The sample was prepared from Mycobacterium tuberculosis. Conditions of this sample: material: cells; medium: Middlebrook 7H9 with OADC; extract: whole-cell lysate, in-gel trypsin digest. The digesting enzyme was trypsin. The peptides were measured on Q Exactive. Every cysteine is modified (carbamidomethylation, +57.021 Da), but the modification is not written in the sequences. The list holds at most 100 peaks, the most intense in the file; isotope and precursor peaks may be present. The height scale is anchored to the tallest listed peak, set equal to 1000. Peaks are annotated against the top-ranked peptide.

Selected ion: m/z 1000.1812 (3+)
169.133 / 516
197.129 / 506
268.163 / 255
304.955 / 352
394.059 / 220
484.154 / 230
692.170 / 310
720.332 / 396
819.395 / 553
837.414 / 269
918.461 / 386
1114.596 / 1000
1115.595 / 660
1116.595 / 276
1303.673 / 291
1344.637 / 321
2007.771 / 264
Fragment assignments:
- 720.33: y7
- 819.40: y8 +V
- 918.46: y9 +V
- 1114.60: y11 +PV
- 1115.60: y11+i
- 1116.60: y11+2i
Hits:
- AVGIDLGTTNSVVSVLEGGDPVVVANSEGSR	60%
Observed mass: 2997.522 Da